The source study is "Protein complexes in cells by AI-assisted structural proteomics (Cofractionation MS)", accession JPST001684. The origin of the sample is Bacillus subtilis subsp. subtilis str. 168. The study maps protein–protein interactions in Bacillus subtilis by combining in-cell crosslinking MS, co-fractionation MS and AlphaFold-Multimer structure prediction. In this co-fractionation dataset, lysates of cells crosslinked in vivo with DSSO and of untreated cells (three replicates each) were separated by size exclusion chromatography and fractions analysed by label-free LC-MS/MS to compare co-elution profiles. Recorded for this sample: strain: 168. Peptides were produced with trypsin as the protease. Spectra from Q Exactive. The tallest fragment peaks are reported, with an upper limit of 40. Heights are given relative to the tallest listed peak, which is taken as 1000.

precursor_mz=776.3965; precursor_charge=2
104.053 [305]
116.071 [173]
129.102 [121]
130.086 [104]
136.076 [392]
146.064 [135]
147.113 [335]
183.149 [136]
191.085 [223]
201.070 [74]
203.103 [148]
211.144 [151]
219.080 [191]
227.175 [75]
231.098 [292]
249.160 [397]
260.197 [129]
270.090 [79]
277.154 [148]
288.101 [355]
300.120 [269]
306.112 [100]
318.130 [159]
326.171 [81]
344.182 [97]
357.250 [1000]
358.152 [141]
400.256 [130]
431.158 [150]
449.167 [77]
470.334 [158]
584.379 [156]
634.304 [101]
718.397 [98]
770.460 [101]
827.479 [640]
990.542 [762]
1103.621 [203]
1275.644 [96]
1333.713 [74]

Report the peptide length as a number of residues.
The peptide is 13 residues long.

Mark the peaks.
- y1 +K, 147.113
- y2 +L, 260.197
- y3 +P, 357.250
- y4 +L, 470.334
- y5 +N, 584.379
- y6 +W, 770.460
- y7 +G, 827.479
- y8 +Y, 990.542
- y9 +L, 1103.621
- y11 +SE[+14.0157], 1333.713
- b2 +MS, 219.080
- b3 +S, 306.112
- b4 +E[+14.0157], 449.167
- y1-H2O, 129.102
- y1-NH3, 130.086
- b2-H2O, 201.070
- b3-H2O, 288.101
- b4-H2O, 431.158
- a2, 191.085
- internal LP-CO, 183.149
- internal SE[+14.0157]-CO, 203.103
- internal LP, 211.144
- internal SE[+14.0157], 231.098
- internal LY-CO, 249.160
- internal LY, 277.154
- internal SSE[+14.0157]-H2O, 300.120
- internal SSE[+14.0157], 318.130
- internal SE[+14.0157]L-H2O, 326.171
- internal SE[+14.0157]L, 344.182
- internal GWN, 358.152
- imm. M, 104.053
- imm. Y, 136.076

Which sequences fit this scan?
{"MSSE[+14.0157]LYGWNLPLK": "very likely"}

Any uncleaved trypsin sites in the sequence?
Count: 0.

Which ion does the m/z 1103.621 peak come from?
You are looking at y9 at m/z 1103.621, which corresponds to the last 9 residues (LYGWNLPLK), charge 1+.

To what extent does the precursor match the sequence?
Computed m/z 776.3974, giving -1.2 ppm error.

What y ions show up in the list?
y1, y2, y3, y4, y5, y6, y7, y8, y9 and y11.